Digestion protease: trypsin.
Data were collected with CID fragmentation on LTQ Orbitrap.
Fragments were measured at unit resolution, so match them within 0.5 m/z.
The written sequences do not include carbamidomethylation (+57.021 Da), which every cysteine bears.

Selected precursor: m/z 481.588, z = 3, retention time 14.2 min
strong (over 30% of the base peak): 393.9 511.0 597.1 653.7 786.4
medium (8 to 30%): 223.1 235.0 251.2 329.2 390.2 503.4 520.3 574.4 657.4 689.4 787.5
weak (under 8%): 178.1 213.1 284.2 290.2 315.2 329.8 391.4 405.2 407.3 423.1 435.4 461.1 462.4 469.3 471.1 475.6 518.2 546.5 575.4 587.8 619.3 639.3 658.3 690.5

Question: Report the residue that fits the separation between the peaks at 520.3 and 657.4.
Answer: A difference of 137.1 is observed; it matches histidine (H), residue mass 137.1.

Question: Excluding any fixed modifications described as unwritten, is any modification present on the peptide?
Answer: None to report.

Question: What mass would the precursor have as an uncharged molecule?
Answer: M = (m/z − 1.00728) × 3 = 1441.742 Da.

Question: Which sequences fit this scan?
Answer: HITAPHPDAIGGTR (99%)

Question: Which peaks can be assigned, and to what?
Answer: 223.1: a2, 251.2: b2, 315.2: y3-H2O, 329.2: b6²⁺, 390.2: y4, 391.4: y4 M+1, 393.9: y8²⁺, 405.2: b4-H2O, 423.1: b4, 435.4: b8²⁺, 503.4: y5, 511.0: y10²⁺, 520.3: b5, 546.5: y11²⁺, 574.4: y6, 575.4: y6 M+1, 597.1: y12²⁺, 653.7: y13²⁺, 657.4: b6, 658.3: b6 M+1, 689.4: y7, 690.5: y7 M+1, 786.4: y8, 787.5: y8 M+1

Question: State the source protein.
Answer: 3-oxoacyl-[acyl-carrier-protein] synthase 2 (fabF, A0A1F2PDR8, Acetobacterium wieringae), residues 266 to 279.

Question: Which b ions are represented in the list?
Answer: b2, b4, b5, b6 and b8.

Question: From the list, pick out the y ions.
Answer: y4, y5, y6, y7, y8, y10, y11, y12 and y13.